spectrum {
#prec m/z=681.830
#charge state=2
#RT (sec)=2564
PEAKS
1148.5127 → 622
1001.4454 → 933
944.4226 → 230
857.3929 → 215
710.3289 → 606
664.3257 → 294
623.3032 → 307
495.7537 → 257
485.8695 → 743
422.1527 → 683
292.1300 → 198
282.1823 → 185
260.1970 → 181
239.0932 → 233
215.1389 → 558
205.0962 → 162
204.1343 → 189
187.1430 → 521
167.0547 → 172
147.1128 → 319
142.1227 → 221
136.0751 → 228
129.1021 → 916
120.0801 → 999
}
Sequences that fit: {"LTFGSFSSSSTNK": 0.99}
PTMs: none
Calculated mass: 1361.6463 Da
Bond coverage: 7 of 12
Precursor neutral mass: 1361.645 Da
Annotated peaks: 120.0801 [Imm-F], 129.1021 [y1-H2O], 147.1128 [y1], 187.1430 [a2], 205.0962 [FG internal], 215.1389 [b2], 292.1300 [FGS internal], 623.3032 [y6], 710.3289 [y7], 857.3929 [y8], 944.4226 [y9], 1001.4454 [b10], 1148.5127 [y11]

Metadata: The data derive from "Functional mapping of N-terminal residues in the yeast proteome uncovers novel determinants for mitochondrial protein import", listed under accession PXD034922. The origin of the sample is Saccharomyces cerevisiae. The sample: strain: BY4741; material: cells; genotype: NAT3-protein A tagged; treatment: bait Nat3p (NatB); extract: IgG affinity purification of translating ribosomes (sel-TRAP). The proteins underwent trypsin digestion. Which instrument and fragmentation? Q Exactive and HCD.